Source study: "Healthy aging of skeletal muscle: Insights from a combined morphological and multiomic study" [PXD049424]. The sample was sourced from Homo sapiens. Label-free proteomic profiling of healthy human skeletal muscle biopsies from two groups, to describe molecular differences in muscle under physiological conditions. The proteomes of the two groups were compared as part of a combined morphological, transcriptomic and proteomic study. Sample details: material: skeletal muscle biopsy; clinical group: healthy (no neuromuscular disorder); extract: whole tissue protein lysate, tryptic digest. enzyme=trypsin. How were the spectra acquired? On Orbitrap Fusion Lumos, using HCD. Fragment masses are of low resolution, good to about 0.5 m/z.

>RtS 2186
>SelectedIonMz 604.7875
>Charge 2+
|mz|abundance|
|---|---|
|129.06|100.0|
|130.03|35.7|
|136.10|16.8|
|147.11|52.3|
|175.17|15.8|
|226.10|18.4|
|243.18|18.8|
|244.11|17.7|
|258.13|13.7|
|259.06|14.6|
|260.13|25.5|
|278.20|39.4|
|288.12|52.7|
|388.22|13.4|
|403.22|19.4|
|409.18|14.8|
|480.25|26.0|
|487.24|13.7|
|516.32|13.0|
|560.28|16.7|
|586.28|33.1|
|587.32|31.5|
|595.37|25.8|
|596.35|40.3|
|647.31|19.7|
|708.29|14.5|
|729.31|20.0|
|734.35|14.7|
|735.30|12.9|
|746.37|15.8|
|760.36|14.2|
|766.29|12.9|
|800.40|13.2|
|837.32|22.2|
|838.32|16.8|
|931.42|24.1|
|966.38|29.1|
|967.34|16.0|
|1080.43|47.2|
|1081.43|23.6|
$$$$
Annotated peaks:
y1 147.11
y2 278.20
y3 409.18
y4 480.25
y5 595.37
y6 708.29
y7 837.32
y8 966.38
y9 1080.43
b2 243.18
b6 729.31
b7 800.40
b8 931.42
y1-H2O 129.06
y2-H2O 260.13
b2-NH3 226.10
y8 M+1 967.34
y9 M+1 1081.43
Call: KNEELDAMMK (0.99)
Formula: C49H85N13O18S2
Calculated mass: 1207.5577 Da
Precursor mass error: +2.3 ppm
Explained intensity: 54%
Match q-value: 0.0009
From protein: Myosin regulatory light chain 11 (MYL11, Q96A32)
Residues: 63-72
Species: Homo sapiens
Measured neutral mass: 1207.560 Da
Peptide ends: one end was not made by the enzyme